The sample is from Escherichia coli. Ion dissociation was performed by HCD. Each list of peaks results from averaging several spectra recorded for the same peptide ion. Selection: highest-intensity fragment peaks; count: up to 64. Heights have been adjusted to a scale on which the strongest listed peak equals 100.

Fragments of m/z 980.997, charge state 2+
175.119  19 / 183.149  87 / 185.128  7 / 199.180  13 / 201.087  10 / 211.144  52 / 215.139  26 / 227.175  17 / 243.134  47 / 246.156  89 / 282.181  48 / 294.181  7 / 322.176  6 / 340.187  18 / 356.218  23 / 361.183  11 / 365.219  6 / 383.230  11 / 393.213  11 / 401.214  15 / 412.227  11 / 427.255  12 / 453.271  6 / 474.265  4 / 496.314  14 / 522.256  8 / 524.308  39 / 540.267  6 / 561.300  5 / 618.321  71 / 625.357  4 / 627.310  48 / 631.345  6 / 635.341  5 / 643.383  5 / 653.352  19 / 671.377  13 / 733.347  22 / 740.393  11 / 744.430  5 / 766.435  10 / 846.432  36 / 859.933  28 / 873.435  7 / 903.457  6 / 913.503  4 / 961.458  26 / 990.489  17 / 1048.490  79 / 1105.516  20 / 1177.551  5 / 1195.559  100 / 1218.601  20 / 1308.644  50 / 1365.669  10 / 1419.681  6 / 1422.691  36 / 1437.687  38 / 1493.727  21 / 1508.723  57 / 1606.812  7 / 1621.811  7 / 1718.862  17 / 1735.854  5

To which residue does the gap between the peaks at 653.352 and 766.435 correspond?
The gap comes to 113.083. The residue that fits is leucine or isoleucine (L/I), residue mass 113.084.

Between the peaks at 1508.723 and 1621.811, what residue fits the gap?
A residue mass of 113.084, that of leucine or isoleucine (L/I), matches the observed gap of 113.088.

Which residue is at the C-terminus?
Arginine, i.e. R.

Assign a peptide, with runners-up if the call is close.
{"IEPIAELFSDLDGSIDAR": "99%"}

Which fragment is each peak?
175.119  y1
246.156  y2
361.183  y3
474.265  y4
561.300  y5
618.321  y6
733.347  y7
846.432  y8
961.458  y9
1048.490  y10
1195.559  y11
1308.644  y12
1437.687  y13
1508.723  y14
1621.811  y15
1718.862  y16
859.933  y16^2+
243.134  b2
340.187  b3
453.271  b4
524.308  b5
653.352  b6
766.435  b7
913.503  b8
1177.551  y11-H2O
1419.681  y13-H2O
322.176  b3-H2O
635.341  b6-H2O
215.139  a2
496.314  a5
625.357  a6
183.149  int(PI-CO)
185.128  int(IA)
201.087  int(AE)
211.144  int(PI)
282.181  int(PIA)
427.255  int(IAEL)
671.377  int(PIAELF)

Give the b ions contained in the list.
b2, b3, b4, b5, b6, b7 and b8.

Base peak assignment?
m/z 1195.559 is identified as y11, representing the last 11 residues (FSDLDGSIDAR), charge 1+.